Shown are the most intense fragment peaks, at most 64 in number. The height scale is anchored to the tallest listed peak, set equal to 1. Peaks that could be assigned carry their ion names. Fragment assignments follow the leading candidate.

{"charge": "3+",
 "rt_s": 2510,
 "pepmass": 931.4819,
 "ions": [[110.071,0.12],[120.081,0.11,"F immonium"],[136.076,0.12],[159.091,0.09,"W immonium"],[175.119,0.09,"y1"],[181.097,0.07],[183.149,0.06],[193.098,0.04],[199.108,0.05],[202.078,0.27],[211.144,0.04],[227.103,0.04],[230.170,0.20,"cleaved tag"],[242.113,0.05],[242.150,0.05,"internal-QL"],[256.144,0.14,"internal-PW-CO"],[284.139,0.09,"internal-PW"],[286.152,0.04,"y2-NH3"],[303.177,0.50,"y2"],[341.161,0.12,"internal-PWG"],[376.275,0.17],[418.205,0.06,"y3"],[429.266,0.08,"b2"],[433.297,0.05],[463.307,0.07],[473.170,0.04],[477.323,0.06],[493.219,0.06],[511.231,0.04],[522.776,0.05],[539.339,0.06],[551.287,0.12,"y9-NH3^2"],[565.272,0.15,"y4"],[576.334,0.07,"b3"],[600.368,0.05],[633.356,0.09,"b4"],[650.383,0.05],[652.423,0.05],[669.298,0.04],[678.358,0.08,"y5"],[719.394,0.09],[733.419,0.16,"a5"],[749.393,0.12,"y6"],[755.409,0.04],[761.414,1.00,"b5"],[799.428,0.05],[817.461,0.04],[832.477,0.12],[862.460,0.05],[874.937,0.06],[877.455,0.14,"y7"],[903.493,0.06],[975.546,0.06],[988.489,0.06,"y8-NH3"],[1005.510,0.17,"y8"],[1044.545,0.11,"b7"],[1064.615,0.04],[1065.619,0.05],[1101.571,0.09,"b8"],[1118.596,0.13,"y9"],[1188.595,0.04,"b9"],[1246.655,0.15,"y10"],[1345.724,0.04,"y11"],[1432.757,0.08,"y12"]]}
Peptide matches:
#1 [TMT6plex]-AQFGQPWGSTASVQLQQAIFDQR (confidence 99%)
Elemental formula: C122[13C]4H191N34[15N]O37; Bonds covered: 19 of 22; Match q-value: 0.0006; Protein match: TolC family protein (EU348_15825, A0A411DQF6); Position in protein: 100-122; Precursor neutral mass: 2791.424 Da

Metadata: The sample under study is from Chryseobacterium sp. P567. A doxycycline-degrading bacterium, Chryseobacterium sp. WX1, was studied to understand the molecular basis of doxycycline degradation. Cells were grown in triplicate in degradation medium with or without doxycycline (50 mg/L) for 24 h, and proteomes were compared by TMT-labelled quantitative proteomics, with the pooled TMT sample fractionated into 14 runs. Sample details: strain: WX1; material: cells; time: 24 h; medium: doxycycline degradation medium. The sample was digested using trypsin. Spectra were recorded on Orbitrap Exploris 480 using HCD fragmentation.